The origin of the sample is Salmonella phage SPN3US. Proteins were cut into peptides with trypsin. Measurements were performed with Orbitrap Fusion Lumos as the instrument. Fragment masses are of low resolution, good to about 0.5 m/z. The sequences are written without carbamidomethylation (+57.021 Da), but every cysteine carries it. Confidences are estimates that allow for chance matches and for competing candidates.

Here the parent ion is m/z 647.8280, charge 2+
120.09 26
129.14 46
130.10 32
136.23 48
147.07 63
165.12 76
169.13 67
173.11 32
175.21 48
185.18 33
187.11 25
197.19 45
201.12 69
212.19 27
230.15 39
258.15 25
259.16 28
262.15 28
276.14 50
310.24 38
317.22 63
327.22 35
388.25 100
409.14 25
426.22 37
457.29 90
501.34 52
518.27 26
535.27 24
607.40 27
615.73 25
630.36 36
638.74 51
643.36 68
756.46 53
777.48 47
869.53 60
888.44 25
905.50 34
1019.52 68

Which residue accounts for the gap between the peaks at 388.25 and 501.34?
The difference is 113.09, which corresponds to leucine or isoleucine (L/I), residue mass 113.08.

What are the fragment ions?
y(1)-H2O 129.14, y(1) 147.07, b(2)-H2O 258.15, b(2)-NH3 259.16, b(2) 276.14, y(3) 317.22, y(4) 388.25, y(5) 501.34, b(4) 518.27, parent-H2O^2 638.74, y(7) 777.48, y(8)-NH3 888.44, y(8) 905.50, y(9) 1019.52

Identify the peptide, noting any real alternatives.
M(+15.99)QNQEFIAGLK
Chance of being right: 0.98
Close rivals: none

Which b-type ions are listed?
b2 and b4.

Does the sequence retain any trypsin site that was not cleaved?
Missed cleavages: none.

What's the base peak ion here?
mz=388.25; ion=y(4); description=the last 4 residues (AGLK), charge 1+

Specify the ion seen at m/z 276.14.
m/z 276.14 is due to b(2), that is, the first 2 residues (MQ), charge 1+.